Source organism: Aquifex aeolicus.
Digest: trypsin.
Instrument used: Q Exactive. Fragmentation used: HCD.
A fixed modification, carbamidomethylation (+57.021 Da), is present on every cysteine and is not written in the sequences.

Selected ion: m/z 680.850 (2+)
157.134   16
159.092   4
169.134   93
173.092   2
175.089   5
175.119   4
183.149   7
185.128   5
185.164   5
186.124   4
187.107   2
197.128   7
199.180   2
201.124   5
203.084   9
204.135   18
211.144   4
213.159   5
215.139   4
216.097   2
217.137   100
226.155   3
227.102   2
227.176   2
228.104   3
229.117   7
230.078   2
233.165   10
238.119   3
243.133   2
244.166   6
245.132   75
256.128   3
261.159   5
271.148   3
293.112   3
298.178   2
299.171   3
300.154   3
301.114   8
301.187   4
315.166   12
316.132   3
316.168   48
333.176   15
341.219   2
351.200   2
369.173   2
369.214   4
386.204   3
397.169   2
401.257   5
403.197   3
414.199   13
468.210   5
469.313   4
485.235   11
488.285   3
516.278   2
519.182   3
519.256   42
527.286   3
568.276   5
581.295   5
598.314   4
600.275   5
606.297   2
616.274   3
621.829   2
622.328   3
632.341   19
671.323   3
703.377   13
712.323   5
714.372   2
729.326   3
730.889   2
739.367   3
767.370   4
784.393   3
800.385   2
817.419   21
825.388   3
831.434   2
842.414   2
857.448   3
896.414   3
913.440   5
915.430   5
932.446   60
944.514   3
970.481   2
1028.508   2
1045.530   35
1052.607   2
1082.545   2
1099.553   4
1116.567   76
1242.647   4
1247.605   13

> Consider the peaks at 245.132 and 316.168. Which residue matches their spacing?
A gap of 71.036 fits alanine (A), residue mass 71.037.

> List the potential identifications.
LMAIDNALWEGK
Reliability: 99%
Other candidates: n/a

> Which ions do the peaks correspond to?
- 157.134: int(AI-28)
- 159.092: imm(W)
- 175.089: int(MA-28)
- 185.128: int(AI)
- 186.124: y2-18
- 187.107: y2-17
- 201.124: int(ID-28)
- 203.084: int(MA)
- 204.135: y2
- 217.137: a2
- 229.117: int(ID)
- 230.078: int(DN)
- 245.132: b2
- 299.171: int(NAL)
- 300.154: int(AID)
- 301.114: int(DNA)
- 315.166: y3-18
- 316.168: b3
- 333.176: y3
- 414.199: int(AIDN)
- 519.256: y4
- 632.341: y5
- 703.377: y6
- 817.419: y7
- 932.446: y8
- 1045.530: y9
- 1116.567: y10
- 1247.605: y11

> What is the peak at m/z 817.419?
At m/z 817.419: y7, corresponding to the last 7 residues (NALWEGK), charge 1+.

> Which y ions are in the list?
y2, y3, y4, y5, y6, y7, y8, y9, y10 and y11.

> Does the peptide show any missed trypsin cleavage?
The peptide contains none.

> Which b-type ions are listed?
b2 and b3.